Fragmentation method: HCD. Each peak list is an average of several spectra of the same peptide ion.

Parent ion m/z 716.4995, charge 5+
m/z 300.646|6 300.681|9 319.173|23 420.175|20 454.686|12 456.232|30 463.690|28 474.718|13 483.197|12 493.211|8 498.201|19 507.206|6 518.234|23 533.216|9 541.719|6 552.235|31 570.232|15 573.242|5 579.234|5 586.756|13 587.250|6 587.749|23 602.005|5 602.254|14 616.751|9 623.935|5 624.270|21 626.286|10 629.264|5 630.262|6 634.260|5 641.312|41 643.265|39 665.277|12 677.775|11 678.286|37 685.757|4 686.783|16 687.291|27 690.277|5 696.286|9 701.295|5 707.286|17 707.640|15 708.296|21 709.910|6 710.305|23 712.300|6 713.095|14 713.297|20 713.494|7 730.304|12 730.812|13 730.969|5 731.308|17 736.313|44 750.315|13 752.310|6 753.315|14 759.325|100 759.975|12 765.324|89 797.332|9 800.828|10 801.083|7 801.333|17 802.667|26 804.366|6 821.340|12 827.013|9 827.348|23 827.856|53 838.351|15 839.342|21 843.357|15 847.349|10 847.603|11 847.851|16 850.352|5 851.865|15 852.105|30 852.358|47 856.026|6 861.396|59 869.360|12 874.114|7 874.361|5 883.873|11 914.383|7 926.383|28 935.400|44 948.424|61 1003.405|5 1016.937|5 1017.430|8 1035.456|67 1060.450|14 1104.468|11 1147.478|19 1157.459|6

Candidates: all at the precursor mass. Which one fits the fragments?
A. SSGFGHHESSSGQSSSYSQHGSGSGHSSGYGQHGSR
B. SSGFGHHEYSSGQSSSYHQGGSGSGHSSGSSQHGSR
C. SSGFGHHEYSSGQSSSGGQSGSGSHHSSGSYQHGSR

A
Counting the matched b and y ions gives 37 for A, 7 for B and 6 for C.

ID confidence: 99%
Explained peaks:
- 759.325: y16++
- 765.324: y23+++
- 1035.456: y10+
- 948.424: y9+
- 861.396: y8+
- 827.856: y17++
- 736.313: y22+++
- 935.400: y19++
- 641.312: y6+
- 643.265: b13++
- 678.286: y20+++
- 552.235: y17+++
- 456.232: y4+
- 463.690: b9++
- 926.383: b9+
- 687.291: y14++
- 518.234: y10++
- 827.348: y25+++ M+1
- 319.173: y3+
- 710.305: b7+
- 839.342: b8+
- 713.297: p-NH3^5 M+1
- 420.175: b8++
- 498.201: b10-H2O++
- 1147.478: y23++
- 731.308: y15++ M+1
- 686.783: b14++
- 570.232: b12-H2O++
- 1060.450: y21++
- 713.095: p-NH3^5
- 586.756: y11++
- 474.718: y9++
- 730.812: y15++
- 750.315: y16-H2O++
- 730.304: b15++
- 821.340: b8-H2O+
- 454.686: b9-H2O++
- 677.775: b14-H2O++
- 827.013: y25+++
- 1017.430: y20++ M+1
- 713.494: p-NH3^5 M+2
- 856.026: y26+++
- 507.206: b10++
- 541.719: b11-H2O++
- 1157.459: b12+
- 587.250: y11++ M+1
- 804.366: y7+
- 573.242: b6+
- 1016.937: y20++
- 634.260: b13-H2O++
- 623.935: y19+++
- 579.234: b12++